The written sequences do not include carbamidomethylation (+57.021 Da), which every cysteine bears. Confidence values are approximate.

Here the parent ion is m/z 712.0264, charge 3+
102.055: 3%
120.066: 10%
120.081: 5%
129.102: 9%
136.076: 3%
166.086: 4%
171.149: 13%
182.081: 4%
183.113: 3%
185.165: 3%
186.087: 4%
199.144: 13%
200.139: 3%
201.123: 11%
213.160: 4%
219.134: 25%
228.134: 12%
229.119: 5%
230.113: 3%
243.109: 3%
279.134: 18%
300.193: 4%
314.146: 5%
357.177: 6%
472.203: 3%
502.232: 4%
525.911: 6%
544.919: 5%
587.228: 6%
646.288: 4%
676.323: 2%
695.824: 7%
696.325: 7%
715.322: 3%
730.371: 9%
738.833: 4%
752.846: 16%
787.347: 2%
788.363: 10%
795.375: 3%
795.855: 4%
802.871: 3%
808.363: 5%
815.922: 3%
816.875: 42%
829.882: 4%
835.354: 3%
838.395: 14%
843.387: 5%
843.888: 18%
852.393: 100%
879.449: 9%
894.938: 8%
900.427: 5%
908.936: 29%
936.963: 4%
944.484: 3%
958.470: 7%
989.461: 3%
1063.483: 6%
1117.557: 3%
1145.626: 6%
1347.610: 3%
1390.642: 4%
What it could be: {"LNEDDKPHNPMVNAGAIVVT": 0.99}
PTMs: none | Formula: C91H148N26O31S | Calculated monoisotopic mass: 2133.0525 Da | Precursor mass error: +2.3 ppm | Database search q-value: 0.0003 | Neutral mass: 2133.057 Da | Termini: one end was not made by the enzyme | Order not fixed by the main ion series: L1-N2, P7-N9, P10-M11
Fragment matches: 102.055: y1-H2O; 120.066: y1; 171.149: int(VV-CO); 185.165: int(IV-CO); 186.087: int(NA); 199.144: int(VV); 200.139: a2; 201.123: y2-H2O; 213.160: int(IV); 219.134: y2; 228.134: b2; 243.109: int(NAG); 300.193: y3-H2O; 314.146: int(NAGA); 357.177: b3; 472.203: b4; 587.228: b5; 646.288: b11++; 676.323: int(PHNPMV); 695.824: b12++; 696.325: b12++ M+1; 715.322: b6; 752.846: b13++; 788.363: b14++; 808.363: b15-NH3++; 816.875: b15++; 843.387: b16-H2O++; 843.888: b16-NH3++; 852.393: b16++; 900.427: b17-NH3++; 908.936: b17++; 958.470: b18++; 1063.483: b9; 1390.642: b12

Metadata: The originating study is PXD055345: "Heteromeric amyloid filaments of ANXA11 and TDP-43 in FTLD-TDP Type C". Origin (species): Homo sapiens. Conditions of this sample: material: prefrontal cortex, sarkosyl-insoluble filament extract; clinical group: FTLD-TDP type C; extract: sarkosyl-insoluble, chymotrypsin digest; fraction: 3. Digestion of the proteins employed chymotrypsin. Run on Q Exactive Plus, fragmented with HCD.